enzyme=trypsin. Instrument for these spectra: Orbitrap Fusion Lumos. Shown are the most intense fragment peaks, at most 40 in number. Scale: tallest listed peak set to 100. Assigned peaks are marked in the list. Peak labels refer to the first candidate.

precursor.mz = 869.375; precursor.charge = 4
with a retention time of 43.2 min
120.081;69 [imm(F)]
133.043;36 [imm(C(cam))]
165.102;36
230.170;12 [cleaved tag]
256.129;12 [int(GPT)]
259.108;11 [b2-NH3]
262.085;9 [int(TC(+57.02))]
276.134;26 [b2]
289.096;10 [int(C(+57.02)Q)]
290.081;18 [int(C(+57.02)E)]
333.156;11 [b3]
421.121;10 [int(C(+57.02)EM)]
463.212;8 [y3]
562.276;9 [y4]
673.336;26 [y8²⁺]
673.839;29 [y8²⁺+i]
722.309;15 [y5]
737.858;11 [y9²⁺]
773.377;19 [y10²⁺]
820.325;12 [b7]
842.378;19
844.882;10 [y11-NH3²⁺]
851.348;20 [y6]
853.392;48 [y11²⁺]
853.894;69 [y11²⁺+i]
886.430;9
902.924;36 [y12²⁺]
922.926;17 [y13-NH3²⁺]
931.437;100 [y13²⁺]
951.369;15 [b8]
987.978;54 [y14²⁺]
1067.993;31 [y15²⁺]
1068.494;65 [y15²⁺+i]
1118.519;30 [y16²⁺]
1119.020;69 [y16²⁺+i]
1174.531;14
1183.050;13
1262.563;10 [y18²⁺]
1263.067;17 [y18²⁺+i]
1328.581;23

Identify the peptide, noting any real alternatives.
FQGPTC(+57.02)EMC(+57.02)QTC(+57.02)LGVC(+57.02)AEHK(+229.16)EC(+57.02)VQC(+57.02)R
Certainty: 0.99

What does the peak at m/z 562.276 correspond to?
The m/z 562.276 peak is y4, meaning the last 4 residues (VQCR), charge 1+.

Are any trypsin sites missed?
1, C-terminal to K20.

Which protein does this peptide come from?
Integrin beta-1 (ITGB1, P53713), residues 625 to 650.

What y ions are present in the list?
y3, y4, y5, y6, y8, y9, y10, y11, y12, y13, y14, y15, y16 and y18.